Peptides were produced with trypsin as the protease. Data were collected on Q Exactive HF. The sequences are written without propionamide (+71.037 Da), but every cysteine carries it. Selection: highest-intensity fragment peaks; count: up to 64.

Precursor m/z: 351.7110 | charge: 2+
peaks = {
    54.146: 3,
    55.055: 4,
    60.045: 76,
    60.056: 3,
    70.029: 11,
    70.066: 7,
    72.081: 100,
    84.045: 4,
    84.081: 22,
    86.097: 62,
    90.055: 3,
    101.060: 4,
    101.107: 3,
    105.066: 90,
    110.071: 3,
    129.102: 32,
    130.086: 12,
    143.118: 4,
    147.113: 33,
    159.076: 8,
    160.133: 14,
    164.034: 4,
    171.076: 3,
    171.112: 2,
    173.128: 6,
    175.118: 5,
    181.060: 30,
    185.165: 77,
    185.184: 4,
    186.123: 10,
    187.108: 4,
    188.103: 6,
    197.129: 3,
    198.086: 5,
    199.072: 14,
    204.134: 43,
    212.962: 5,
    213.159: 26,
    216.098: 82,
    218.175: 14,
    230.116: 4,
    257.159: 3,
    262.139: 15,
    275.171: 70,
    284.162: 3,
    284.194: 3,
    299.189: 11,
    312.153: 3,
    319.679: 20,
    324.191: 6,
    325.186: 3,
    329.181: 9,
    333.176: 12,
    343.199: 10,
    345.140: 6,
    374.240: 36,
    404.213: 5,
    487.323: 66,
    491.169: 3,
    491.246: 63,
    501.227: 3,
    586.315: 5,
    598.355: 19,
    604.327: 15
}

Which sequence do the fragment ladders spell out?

At charge 2+, a precursor m/z of 351.7110 gives a neutral mass of 701.407 Da.

y series, reading in from the C-terminus, initial value water plus a proton (19.018):
y1 147.113: +128.095 = K
y2 204.134: +57.021 = G
y3 275.171: +71.037 = A
y4 374.240: +99.069 = V
y5 487.323: +113.083 = L/I
From the final y ion to the whole peptide (MH+): 215.09 = perhaps N + T, or Q + S (order unknown)

b series read N-terminus first; origin at a proton (1.007):
b2 216.098: +215.091 = perhaps N + T, or Q + S (order unknown)
b3 329.181: +113.083 = L/I

That gives {215.091}LVAGK; these steps do not settle the rest. L stands for leucine or isoleucine, which have the same mass.

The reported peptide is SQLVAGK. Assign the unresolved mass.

- SQ: calculated 215.091, observed 215.091
Calculated mass 701.407 Da; observed 701.407 Da.

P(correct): 98%
Peak identities: 147.113 [y1]; 204.134 [y2]; 275.171 [y3]; 374.240 [y4]; 487.323 [y5]; 216.098 [b2]; 329.181 [b3]; 129.102 [y1-H2O]; 130.086 [y1-NH3]; 186.123 [y2-H2O]; 187.108 [y2-NH3]; 257.159 [y3-H2O]; 598.355 [y6-NH3]; 198.086 [b2-H2O]; 199.072 [b2-NH3]; 312.153 [b3-NH3]; 60.045 [a1]; 188.103 [a2]; 343.199 [prec-NH3^2]; 143.118 [internal-VA-CO]; 171.112 [internal-VA]; 185.165 [internal-LV-CO]; 213.159 [internal-LV]; 284.194 [internal-LVA]; 72.081 [immonium V]; 84.045 [immonium Q-NH3]; 84.081 [immonium K-NH3]; 86.097 [immonium L/I]; 101.107 [immonium K]